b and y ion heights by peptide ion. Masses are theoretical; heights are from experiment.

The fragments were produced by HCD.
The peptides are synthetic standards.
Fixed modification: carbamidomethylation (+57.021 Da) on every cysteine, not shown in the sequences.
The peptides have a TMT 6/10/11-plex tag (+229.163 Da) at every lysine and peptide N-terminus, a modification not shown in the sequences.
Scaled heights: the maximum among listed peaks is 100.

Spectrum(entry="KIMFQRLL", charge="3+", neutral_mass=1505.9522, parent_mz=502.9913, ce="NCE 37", mz_array=[132.102, 245.186, 294.218, 350.760, 401.287, 416.280, 489.814, 529.346, 553.843, 587.428, 676.414, 807.455, 920.539, 978.621], intensity_array=[9, 6, 28, 30, 4, 57, 41, 5, 34, 3, 100, 17, 13, 1], ann=["y1", "y2", "b1^2", "b2^2", "y3", "b3^2", "b4^2", "y4", "b5^2", "b1", "y5", "y6", "y7", "b4"])

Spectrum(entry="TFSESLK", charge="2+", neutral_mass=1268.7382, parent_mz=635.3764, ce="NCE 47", mz_array=[331.218, 376.276, 478.286, 489.360, 565.318, 576.392, 694.361, 705.434, 781.393, 792.466, 894.477, 939.535], intensity_array=[95, 100, 38, 27, 31, 32, 44, 8, 27, 12, 4, 7], ann=["b1", "y1", "b2", "y2", "b3", "y3", "b4", "y4", "b5", "y5", "b6", "y6"])

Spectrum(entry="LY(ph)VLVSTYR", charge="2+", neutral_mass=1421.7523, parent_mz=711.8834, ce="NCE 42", mz_array=[175.119, 338.182, 343.254, 439.230, 526.262, 586.284, 625.330, 685.352, 738.414, 798.436, 837.483, 897.505, 1080.513], intensity_array=[100, 17, 33, 12, 28, 30, 11, 44, 9, 45, 7, 13, 6], ann=["y1", "y2", "b1", "y3", "y4", "b2", "y5", "b3", "y6", "b4", "y7", "b5", "y8"])

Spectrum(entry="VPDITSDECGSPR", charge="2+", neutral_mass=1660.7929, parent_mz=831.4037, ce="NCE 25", mz_array=[272.172, 329.239, 541.318, 576.256, 654.402, 667.288, 705.298, 755.450, 957.509, 1008.405, 1086.552, 1121.489, 1333.569], intensity_array=[2, 100, 22, 6, 3, 6, 16, 2, 8, 2, 2, 8, 19], ann=["y2", "b1", "b3", "y5", "b4", "y12^2", "y6", "b5", "b7", "y9", "b8", "y10", "y12"])

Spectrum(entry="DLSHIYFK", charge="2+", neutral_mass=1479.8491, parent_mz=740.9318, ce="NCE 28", mz_array=[345.197, 376.276, 458.281, 523.344, 545.313, 568.837, 682.372, 686.407, 795.456, 799.492, 936.550, 958.520, 1023.582, 1105.588, 1136.667], intensity_array=[46, 32, 38, 41, 36, 9, 57, 100, 60, 45, 31, 24, 39, 19, 14], ann=["b1", "y1", "b2", "y2", "b3", "y7^2", "b4", "y3", "b5", "y4", "y5", "b6", "y6", "b7", "y7"])

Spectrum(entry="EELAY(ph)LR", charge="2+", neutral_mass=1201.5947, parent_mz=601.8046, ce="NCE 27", mz_array=[175.119, 288.203, 359.213, 488.255, 672.377, 715.354, 844.396, 915.406, 1028.490], intensity_array=[100, 10, 38, 51, 30, 28, 13, 28, 35], ann=["y1", "y2", "b1", "b2", "b4", "y5", "y6", "b5", "b6"])

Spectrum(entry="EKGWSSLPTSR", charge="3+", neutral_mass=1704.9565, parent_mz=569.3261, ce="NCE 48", mz_array=[175.119, 230.629, 262.151, 358.739, 359.213, 363.199, 387.250, 460.251, 480.289, 523.805, 567.321, 573.336, 623.863, 660.367, 674.383, 716.471, 747.400, 773.492, 933.479, 990.500, 1046.604, 1133.635], intensity_array=[100, 3, 21, 9, 35, 8, 23, 46, 25, 40, 36, 9, 4, 8, 2, 2, 13, 4, 5, 8, 2, 2], ann=["y1", "y4^2", "y2", "b2^2", "b1", "y3", "b3^2", "y4", "b4^2", "b5^2", "b6^2", "y5", "b7^2", "y6", "y10^2", "b2", "y7", "b3", "y8", "y9", "b5", "b6"])

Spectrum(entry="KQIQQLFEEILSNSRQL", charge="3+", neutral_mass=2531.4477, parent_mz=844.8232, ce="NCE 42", mz_array=[132.102, 260.160, 294.218, 358.247, 414.789, 416.262, 478.818, 503.294, 542.848, 587.428, 599.390, 617.337, 672.924, 704.369, 715.487, 737.445, 801.966, 817.453, 828.571, 858.508, 930.537, 956.629, 1059.579, 1084.688, 1188.622, 1335.690, 1448.774], intensity_array=[3, 2, 18, 46, 36, 6, 88, 9, 100, 27, 47, 9, 18, 24, 16, 20, 11, 22, 9, 3, 16, 13, 12, 8, 15, 18, 5], ann=["y1", "y2", "b1^2", "b2^2", "b3^2", "y3", "b4^2", "y4", "b5^2", "b1", "b6^2", "y5", "b7^2", "y6", "b2", "b8^2", "b9^2", "y7", "b3", "b10^2", "y8", "b4", "y9", "b5", "y10", "y11", "y12"])

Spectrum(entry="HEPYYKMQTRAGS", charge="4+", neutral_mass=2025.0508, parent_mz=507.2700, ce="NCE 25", mz_array=[248.639, 297.166, 367.229, 378.698, 390.210, 426.241, 460.229, 469.921, 491.257, 496.272, 510.936, 512.608, 546.290, 554.311, 593.324, 619.316, 635.842, 638.858, 704.378, 717.374, 750.356, 756.388, 765.900, 768.408], intensity_array=[17, 39, 22, 33, 33, 100, 6, 33, 72, 56, 44, 44, 17, 50, 11, 28, 56, 28, 17, 6, 11, 11, 22, 6], ann=["b2^2", "b3^2", "b1", "b4^2", "y4", "b6^3", "b5^2", "b7^3", "y5", "b2", "y11^3", "b8^3", "b9^3", "y8^2", "b3", "y6", "y9^2", "b6^2", "b7^2", "y10^2", "y7", "b4", "y11^2", "b8^2"])

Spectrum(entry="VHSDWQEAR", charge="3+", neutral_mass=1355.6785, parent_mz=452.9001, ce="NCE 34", mz_array=[175.119, 233.652, 246.156, 277.168, 329.239, 334.682, 345.172, 375.199, 427.722, 466.298, 491.751, 503.257, 514.731, 553.330, 668.357, 689.337, 804.363, 854.436, 891.396], intensity_array=[41, 64, 67, 22, 100, 68, 1, 42, 9, 49, 4, 61, 2, 8, 59, 53, 19, 5, 14], ann=["y1", "b2^2", "y2", "b3^2", "b1", "b4^2", "y5^2", "y3", "b5^2", "b2", "b6^2", "y4", "y8^2", "b3", "b4", "y5", "y6", "b5", "y7"])

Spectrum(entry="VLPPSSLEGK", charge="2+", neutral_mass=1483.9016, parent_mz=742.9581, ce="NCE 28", mz_array=[329.239, 376.276, 433.297, 442.323, 473.774, 522.300, 539.375, 562.340, 578.842, 675.424, 723.460, 762.456, 810.492, 849.488, 946.541, 1043.593, 1052.619, 1156.677], intensity_array=[42, 3, 13, 100, 2, 37, 4, 4, 6, 3, 2, 3, 2, 2, 8, 76, 5, 18], ann=["b1", "y1", "y2", "b2", "y7^2", "y8^2", "b3", "y3", "y9^2", "y4", "b5", "y5", "b6", "y6", "y7", "y8", "b8", "y9"])

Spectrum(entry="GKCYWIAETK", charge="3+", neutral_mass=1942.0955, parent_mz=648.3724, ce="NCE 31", mz_array=[287.192, 322.728, 376.276, 402.744, 477.323, 484.275, 577.315, 606.366, 633.857, 669.376, 677.403, 733.897, 784.421, 790.487, 804.480, 828.963, 967.544, 976.567, 1139.630, 1153.623, 1266.707, 1299.661, 1337.744, 1466.787], intensity_array=[2, 3, 19, 11, 34, 40, 92, 36, 79, 39, 100, 26, 8, 36, 2, 2, 5, 15, 5, 7, 3, 2, 2, 2], ann=["b1", "b2^2", "y1", "b3^2", "y2", "b4^2", "b5^2", "y3", "b6^2", "b7^2", "y4", "b8^2", "b9^2", "y5", "b3", "y9^2", "b4", "y6", "y7", "b5", "b6", "y8", "b7", "b8"])